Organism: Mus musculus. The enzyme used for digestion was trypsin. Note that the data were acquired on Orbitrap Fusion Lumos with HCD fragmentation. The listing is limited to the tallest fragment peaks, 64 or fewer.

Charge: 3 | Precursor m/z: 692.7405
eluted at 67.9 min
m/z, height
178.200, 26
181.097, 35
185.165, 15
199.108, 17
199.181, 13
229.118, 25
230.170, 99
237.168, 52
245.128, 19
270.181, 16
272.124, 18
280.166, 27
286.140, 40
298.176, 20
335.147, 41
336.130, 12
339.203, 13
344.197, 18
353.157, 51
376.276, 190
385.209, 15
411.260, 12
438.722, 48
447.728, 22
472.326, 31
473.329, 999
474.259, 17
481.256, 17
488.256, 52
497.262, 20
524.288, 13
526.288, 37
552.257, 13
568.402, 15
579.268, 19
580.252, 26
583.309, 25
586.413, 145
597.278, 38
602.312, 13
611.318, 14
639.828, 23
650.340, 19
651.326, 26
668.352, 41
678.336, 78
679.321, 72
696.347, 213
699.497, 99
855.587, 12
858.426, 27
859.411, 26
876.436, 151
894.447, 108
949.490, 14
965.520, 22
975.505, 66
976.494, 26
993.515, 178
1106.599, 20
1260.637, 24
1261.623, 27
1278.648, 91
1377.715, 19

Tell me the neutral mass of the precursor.
M = (m/z − 1.00728) × 3 = 2075.200 Da.

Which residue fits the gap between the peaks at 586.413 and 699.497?
The interval measures 113.084 and matches leucine or isoleucine (L/I), residue mass 113.084.

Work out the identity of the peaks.
  376.28 y1
  473.33 y2
  237.17 y2 2+
  586.41 y3
  699.50 y4
  855.59 y6
  353.16 b3
  597.28 b5
  696.35 b6
  894.45 b8
  447.73 b8 2+
  993.52 b9
  497.26 b9 2+
  1106.60 b10
  611.32 b11 2+
  1278.65 b12
  639.83 b12 2+
  1377.72 b13
  568.40 y3-H2O
  335.15 b3-H2O
  336.13 b3-NH3
  579.27 b5-H2O
  580.25 b5-NH3
  678.34 b6-H2O
  679.32 b6-NH3
  876.44 b8-H2O
  438.72 b8-H2O 2+
  975.51 b9-H2O
  976.49 b9-NH3
  488.26 b9-H2O 2+
  602.31 b11-H2O 2+
  1260.64 b12-H2O
  1261.62 b12-NH3
  668.35 a6
  965.52 a9
  181.10 int PT-H2O
  199.11 int PT
  229.12 int LD
  245.13 int PF
  270.18 int GVL
  272.12 int DGV
  280.17 int VPT-H2O
  286.14 int LDG
  298.18 int VPT
  344.20 int PFV
  385.21 int VLDG
  411.26 int PTVL
  481.26 int HPFV
  526.29 int PTVLD
  583.31 int PTVLDG
  230.17 whole tag

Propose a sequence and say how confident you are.
QSHPFVPTVLDGVLLPK(tmt) (0.99)

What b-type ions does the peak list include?
b3, b5, b6, b8, b9, b10, b11, b12 and b13.

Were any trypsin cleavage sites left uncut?
Missed sites: 0.

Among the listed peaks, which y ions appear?
y1, y2, y3, y4 and y6.